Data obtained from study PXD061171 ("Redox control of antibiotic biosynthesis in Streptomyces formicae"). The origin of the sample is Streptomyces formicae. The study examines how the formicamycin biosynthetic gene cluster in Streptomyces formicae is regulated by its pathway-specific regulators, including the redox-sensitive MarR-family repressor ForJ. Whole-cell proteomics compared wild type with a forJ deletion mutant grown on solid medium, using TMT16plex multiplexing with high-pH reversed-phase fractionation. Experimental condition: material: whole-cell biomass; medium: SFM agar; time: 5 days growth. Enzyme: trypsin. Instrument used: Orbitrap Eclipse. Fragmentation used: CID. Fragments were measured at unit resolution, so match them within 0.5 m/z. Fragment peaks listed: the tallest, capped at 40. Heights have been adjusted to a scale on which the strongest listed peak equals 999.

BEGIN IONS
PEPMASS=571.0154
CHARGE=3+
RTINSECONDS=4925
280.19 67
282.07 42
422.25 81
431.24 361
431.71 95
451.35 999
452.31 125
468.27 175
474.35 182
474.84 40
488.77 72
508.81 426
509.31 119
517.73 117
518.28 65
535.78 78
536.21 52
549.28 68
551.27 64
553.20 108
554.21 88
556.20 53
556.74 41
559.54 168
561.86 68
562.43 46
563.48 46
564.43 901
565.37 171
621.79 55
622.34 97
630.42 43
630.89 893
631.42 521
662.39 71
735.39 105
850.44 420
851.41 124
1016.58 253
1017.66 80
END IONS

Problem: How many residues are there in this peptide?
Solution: Peptide length = 10 residues.

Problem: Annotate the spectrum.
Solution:
422.25  y5-H2O++
431.24  y5++
451.35  y1
452.31  y1 M+1
468.27  b1
474.35  b6++
488.77  y6++
508.81  b7-H2O++
517.73  b7++
564.43  y2
622.34  b3 or y9++
630.89  b9++
735.39  b4
850.44  b5
851.41  b5 M+1
1016.58  b7-H2O
1017.66  b7-H2O M+1

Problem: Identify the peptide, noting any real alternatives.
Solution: [+304.2071]-YPGLDPSLIK[+304.2071] 0.99

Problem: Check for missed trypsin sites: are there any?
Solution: Count: 0.